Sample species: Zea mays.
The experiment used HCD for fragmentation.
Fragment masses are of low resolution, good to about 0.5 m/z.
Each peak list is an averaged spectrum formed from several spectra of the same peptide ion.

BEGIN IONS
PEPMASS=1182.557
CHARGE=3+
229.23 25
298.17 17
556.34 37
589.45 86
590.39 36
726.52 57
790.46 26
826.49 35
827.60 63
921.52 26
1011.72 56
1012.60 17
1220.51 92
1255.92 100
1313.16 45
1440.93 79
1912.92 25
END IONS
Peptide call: AISVEEEYDAAGAEVVLDEDGEGWLATHGVQASK (90%)
Chemical formula: C153H233N39O58 | Calculated monoisotopic mass: 3544.6482 Da | Bonds covered: 10 of 33
Matched peaks: 589.45 -> y_6 | 590.39 -> y_6 isotope | 726.52 -> y_7 | 790.46 -> y_23+++ | 827.60 -> y_8 | 921.52 -> b_8 | 1011.72 -> y_10 | 1012.60 -> y_10 isotope | 1220.51 -> y_24++ | 1255.92 -> y_25++ | 1313.16 -> y_26++ | 1440.93 -> y_14 | 1912.92 -> y_18